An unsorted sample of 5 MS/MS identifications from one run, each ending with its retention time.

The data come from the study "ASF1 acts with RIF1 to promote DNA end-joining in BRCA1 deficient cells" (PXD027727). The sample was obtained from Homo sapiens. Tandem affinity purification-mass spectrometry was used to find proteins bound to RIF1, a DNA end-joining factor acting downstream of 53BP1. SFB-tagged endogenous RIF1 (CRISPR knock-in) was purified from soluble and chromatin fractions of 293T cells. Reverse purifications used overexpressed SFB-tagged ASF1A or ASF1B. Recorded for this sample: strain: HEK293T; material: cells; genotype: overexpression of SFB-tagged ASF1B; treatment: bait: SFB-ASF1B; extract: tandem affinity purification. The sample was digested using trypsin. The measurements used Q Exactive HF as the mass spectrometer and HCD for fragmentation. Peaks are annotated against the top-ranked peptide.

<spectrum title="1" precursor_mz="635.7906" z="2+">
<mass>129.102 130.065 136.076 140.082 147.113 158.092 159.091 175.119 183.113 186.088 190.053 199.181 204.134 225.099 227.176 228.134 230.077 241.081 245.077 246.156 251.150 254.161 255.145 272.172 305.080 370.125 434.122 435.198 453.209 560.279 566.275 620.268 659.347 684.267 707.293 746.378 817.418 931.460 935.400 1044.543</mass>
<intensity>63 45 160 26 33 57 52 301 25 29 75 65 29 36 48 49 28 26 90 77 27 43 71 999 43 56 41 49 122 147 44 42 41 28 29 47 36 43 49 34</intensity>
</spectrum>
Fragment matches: 175.119 y1 +R, 272.172 y2 +P, 190.053 b1 +(ac)-M(ox), 305.080 b2 +D, 434.122 b3 +E, 684.267 b5 +LH, 158.092 y1-NH3, 254.161 y2-H2O, 255.145 y2-NH3, 241.081 b2-CH4SO, 370.125 b3-CH4SO, 620.268 b5-CH4SO, 225.099 internal-HS, 245.077 internal-DE, 251.150 internal-LH, 453.209 internal-HSLD
Candidate peptides:
#1 (ac)-M(ox)DELHSLDPR, probability 99%
Likely co-fragmented peptide: ILLNAGAEINSR/2 at m/z 635.86, with 227.176 b2, 746.378 y7, 817.418 y8, 931.460 y9, 1044.543 y10
Elution time: 41.4 minutes

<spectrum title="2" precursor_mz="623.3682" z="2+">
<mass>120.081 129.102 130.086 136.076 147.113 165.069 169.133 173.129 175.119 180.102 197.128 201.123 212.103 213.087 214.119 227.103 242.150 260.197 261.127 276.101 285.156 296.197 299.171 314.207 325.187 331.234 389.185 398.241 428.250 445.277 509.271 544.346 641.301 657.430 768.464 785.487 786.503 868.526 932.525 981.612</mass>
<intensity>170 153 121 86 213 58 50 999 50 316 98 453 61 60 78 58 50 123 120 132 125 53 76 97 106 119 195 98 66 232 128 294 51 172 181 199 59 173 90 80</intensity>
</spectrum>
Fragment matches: 147.113 y1 +K, 260.197 y2 +L, 331.234 y3 +A, 445.277 y4 +N, 544.346 y5 +V, 657.430 y6 +I, 785.487 y7 +Q, 932.525 y8 +M(ox), 201.123 b2 +SI, 314.207 b3 +I, 129.102 y1-H2O, 130.086 y1-NH3, 428.250 y4-NH3, 768.464 y7-NH3, 868.526 y8-CH4SO, 981.612 y9-CH4SO, 296.197 b3-H2O, 173.129 a2, 214.119 internal-VN, 242.150 internal-QI, 261.127 internal-IM(ox), 276.101 internal-M(ox)Q, 285.156 internal-VNA, 299.171 internal-NAL, 389.185 internal-IM(ox)Q, 398.241 internal-IVNA
Candidate peptides:
#1 SIIM(ox)QIVNALK, probability 99%
Elution time: 72.7 minutes

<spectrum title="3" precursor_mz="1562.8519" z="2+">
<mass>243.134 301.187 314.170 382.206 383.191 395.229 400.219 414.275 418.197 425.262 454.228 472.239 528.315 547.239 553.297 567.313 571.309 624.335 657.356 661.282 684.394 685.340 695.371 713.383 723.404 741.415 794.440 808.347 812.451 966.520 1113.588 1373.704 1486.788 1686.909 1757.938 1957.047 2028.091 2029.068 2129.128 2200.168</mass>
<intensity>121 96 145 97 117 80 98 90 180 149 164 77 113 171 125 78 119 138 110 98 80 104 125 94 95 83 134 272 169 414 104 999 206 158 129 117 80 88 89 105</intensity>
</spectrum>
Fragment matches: 425.262 y3 +HLR, 685.340 y5 +ME, 966.520 y8 +PAI, 1113.588 y9 +F, 1373.704 y11 +PY, 1486.788 y12 +L, 1686.909 y14 +SL, 1757.938 y15 +A, 1957.047 y17 +AQ, 2028.091 y18 +A, 2129.128 y19 +T, 2200.168 y20 +A, 243.134 b2 +EL, 314.170 b3 +A, 571.309 b6 +VSA, 684.394 b7 +L, 741.415 b8 +G, 812.451 b9 +A, 395.229 b4-H2O, 553.297 b6-H2O, 723.404 b8-H2O, 794.440 b9-H2O, 400.219 internal-QASL
Candidate peptides:
#1 ELAVSALGAIATAAQASLLPYFPAIMEHLR, probability 99%
Elution time: 77.3 minutes

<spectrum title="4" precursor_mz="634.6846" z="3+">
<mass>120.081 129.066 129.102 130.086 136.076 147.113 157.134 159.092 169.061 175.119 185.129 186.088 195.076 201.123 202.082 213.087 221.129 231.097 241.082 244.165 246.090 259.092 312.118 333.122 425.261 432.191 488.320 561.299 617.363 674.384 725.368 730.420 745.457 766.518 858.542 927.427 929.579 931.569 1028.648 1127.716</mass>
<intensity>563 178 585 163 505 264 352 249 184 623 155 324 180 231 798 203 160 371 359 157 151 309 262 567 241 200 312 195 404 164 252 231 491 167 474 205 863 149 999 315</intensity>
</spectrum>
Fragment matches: 175.119 y1 +R, 488.320 y4 +LSI, 617.363 y5 +E, 745.457 y6 +K, 858.542 y7 +L, 929.579 y8 +A, 1028.648 y9 +V, 1127.716 y10 +V, 730.420 y13²⁺ +SNM, 259.092 b2 +EE, 241.082 b2-H2O, 312.118 b3-H2O, 231.097 a2, 157.134 internal-AI-CO, 185.129 internal-AI, 201.123 internal-IS, 202.082 internal-SN, 246.090 internal-NM, 333.122 internal-SNM, 432.191 internal-SNMV
Candidate peptides:
#1 EEAISNMVVALKELSIR, probability 99%
Elution time: 66.7 minutes

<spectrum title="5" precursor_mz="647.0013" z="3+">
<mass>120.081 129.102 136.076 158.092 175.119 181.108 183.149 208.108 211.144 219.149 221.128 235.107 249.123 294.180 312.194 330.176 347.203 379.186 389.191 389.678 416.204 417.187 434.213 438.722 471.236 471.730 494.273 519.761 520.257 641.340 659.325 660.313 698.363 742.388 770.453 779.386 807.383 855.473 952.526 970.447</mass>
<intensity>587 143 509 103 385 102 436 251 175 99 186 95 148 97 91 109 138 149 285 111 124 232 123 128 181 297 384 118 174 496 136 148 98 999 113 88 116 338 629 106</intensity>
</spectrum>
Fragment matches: 175.119 y1 +R, 347.203 y3 +TA, 494.273 y4 +F, 641.340 y5 +F, 742.388 y6 +T, 855.473 y7 +L, 952.526 y8 +P, 434.213 b4, 158.092 y1-NH3, 330.176 y3-NH3, 208.108 b2-H2O, 416.204 b4-H2O, 417.187 b4-NH3, 659.325 b6-H2O, 660.313 b6-NH3, 807.383 b7-NH3, 970.447 b8-NH3, 183.149 internal-PL-CO, 211.144 internal-PL, 221.128 internal-TF-CO, 249.123 internal-TF, 294.180 internal-PLT-H2O, 312.194 internal-PLT, 120.081 imm. F, 136.076 imm. Y
Candidate peptides:
#1 QPAHKDFYPLTFFTAR, probability 99%
Elution time: 55.6 minutes